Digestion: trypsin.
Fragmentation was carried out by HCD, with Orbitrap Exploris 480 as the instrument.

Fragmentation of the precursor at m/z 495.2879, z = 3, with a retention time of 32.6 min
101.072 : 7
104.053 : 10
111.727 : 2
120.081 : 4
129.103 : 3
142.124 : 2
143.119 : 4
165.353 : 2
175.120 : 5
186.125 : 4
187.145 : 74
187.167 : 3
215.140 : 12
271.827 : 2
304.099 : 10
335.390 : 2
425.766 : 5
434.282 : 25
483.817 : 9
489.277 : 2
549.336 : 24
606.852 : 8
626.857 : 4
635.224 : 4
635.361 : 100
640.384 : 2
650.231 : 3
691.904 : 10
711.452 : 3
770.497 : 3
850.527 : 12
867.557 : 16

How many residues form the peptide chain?
It contains 13 residues.

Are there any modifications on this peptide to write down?
No, there is none to report.

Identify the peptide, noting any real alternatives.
{"TLGDMVPILNRVR": 0.99}

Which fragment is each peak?
175.120 y1, 770.497 y6, 867.557 y7, 434.282 y7++, 483.817 y8++, 549.336 y9++, 606.852 y10++, 635.361 y11++, 691.904 y12++, 215.140 b2, 850.527 y7-NH3, 425.766 y7-NH3++, 187.145 a2, 304.099 int(GDM), 104.053 M immonium

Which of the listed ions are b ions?
b2.

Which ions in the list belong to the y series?
y1, y6, y7, y8, y9, y10, y11 and y12.

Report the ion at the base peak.
The signal at m/z 635.361 corresponds to y11++, namely the last 11 residues (GDMVPILNRVR), charge 2+.